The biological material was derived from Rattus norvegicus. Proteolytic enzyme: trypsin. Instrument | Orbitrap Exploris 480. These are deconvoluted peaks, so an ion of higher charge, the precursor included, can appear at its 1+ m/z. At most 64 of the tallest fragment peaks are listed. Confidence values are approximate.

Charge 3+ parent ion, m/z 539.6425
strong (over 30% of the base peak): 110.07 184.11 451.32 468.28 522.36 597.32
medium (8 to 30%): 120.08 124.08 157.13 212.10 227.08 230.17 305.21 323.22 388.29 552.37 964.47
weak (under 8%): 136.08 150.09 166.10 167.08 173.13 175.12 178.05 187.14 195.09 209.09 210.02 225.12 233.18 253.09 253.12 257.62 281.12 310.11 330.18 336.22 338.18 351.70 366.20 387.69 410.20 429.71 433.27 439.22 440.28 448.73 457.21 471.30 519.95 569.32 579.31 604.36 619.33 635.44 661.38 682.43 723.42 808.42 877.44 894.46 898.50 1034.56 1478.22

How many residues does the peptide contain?
Length: 9 residues.

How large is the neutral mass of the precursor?
The neutral mass is 1615.906 Da, from (m/z − 1.00728) × 3.

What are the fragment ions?
m/z 451.32: y1+
m/z 522.36: y2+
m/z 635.44: y3+
m/z 468.28: b1+
m/z 597.32: b2+
m/z 808.42: b4+
m/z 579.31: b2-H2O+
m/z 877.44: b5-H2O+
m/z 964.47: b6-H2O+
m/z 440.28: a1+
m/z 569.32: a2+
m/z 184.11: int(PN-CO)
m/z 212.10: int(PN)
m/z 136.08: Y immonium
m/z 305.21: whole tag

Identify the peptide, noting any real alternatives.
[TMTpro]-YEPNSSLAK[TMTpro] (secure, 99%)

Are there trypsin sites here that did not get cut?
Missed sites: 0.

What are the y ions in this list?
y1, y2 and y3.